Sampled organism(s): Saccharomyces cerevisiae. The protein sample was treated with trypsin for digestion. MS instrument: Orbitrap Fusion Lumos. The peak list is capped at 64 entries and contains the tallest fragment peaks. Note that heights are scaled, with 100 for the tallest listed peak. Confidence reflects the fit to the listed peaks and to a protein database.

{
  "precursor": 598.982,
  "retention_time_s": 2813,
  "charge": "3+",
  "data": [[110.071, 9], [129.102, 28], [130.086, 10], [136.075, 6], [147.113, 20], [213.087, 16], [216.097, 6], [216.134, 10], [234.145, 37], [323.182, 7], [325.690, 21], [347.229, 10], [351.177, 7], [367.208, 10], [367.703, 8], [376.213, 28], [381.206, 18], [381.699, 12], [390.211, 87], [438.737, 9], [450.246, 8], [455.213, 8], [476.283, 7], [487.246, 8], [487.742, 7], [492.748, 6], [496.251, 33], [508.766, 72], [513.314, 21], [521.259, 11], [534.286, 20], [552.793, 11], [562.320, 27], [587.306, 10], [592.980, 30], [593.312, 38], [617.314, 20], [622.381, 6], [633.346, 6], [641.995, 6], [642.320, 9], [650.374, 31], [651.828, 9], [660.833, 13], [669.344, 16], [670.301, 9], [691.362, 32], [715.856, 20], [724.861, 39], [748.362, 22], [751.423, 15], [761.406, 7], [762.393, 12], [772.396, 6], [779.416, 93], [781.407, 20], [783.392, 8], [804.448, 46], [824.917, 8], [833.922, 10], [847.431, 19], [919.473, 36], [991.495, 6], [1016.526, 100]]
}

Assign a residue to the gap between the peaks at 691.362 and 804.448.
Subtraction gives 113.086, which matches the residue mass of leucine or isoleucine (L/I) (113.084).

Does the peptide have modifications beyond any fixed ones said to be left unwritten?
No, there is none to report.

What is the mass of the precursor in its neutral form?
Taking the proton mass 1.00728 off the m/z and then multiplying by 3 gives 1793.924 Da.

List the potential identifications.
KLRDHEPDLESQISK
Confidence: 99%

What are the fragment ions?
147.113 y1+, 234.145 y2+, 347.229 y3+, 562.320 y5+, 691.362 y6+, 804.448 y7+, 919.473 y8+, 1016.526 y9+, 508.766 y9++, 833.922 y14++, 513.314 b4+, 650.374 b5+, 325.690 b5++, 779.416 b6+, 390.211 b6++, 438.737 b7++, 991.495 b8+, 496.251 b8++, 552.793 b9++, 617.314 b10++, 660.833 b11++, 724.861 b12++, 781.407 b13++, 824.917 b14++, 129.102 y1-H2O+, 130.086 y1-NH3+, 216.134 y2-H2O+, 633.346 b5-NH3+, 761.406 b6-H2O+, 762.393 b6-NH3+, 381.206 b6-H2O++, 381.699 b6-NH3++, 487.246 b8-H2O++, 487.742 b8-NH3++, 651.828 b11-H2O++, 715.856 b12-H2O++, 772.396 b13-H2O++, 622.381 a5+, 751.423 a6+, 592.980 precursor-H2O+++, 593.312 precursor-NH3+++, 213.087 internal PD, 216.097 internal SQ, 455.213 internal EPDL, 670.301 internal PDLESQ, 110.071 imm H